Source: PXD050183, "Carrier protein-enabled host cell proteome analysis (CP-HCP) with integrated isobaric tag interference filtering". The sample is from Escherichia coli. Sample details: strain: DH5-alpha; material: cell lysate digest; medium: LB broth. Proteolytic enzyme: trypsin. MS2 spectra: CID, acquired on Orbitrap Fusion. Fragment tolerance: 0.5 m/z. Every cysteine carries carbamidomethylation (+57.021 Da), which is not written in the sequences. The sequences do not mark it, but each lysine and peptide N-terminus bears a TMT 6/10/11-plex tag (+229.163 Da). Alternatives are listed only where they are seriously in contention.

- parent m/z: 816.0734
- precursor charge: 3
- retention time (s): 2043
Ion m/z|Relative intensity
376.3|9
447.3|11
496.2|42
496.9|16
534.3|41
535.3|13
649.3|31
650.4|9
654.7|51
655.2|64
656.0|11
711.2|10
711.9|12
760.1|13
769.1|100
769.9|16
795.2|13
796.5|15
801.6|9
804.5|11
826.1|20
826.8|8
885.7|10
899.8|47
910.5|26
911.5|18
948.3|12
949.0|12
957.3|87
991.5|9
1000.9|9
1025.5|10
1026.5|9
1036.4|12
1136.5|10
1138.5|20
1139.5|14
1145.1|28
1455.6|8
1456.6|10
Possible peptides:
#1 YRPETDMADLDNFDSAK, secure, 99%
PTMs: only the fixed ones
Chemical formula: C100[13C]8H166N24[15N]2O36S
Error: +3.9 ppm
Intensity explained: 73%
Bond coverage: 9 of 16
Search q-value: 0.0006
Source protein: Lysine--tRNA ligase (lysS, Q8XD57)
Species: Escherichia coli
Precursor neutral mass: 2445.198 Da
Peak assignments:
  376.3 y(1)
  447.3 y(2)
  496.2 b(6) 2+
  534.3 y(3)
  535.3 y(3) M+1
  649.3 y(4)
  650.4 y(4) M+1
  655.2 b(9) 2+
  711.2 b(10) 2+
  760.1 b(11)-H2O 2+
  769.1 b(11) 2+
  796.5 y(5)
  826.1 b(12) 2+
  899.8 b(13) 2+
  910.5 y(6)
  911.5 y(6) M+1
  957.3 b(14) 2+
  991.5 b(6)
  1000.9 b(15) 2+
  1025.5 y(7)
  1036.4 b(16) 2+
  1138.5 y(8)
  1139.5 y(8) M+1
  1455.6 y(11)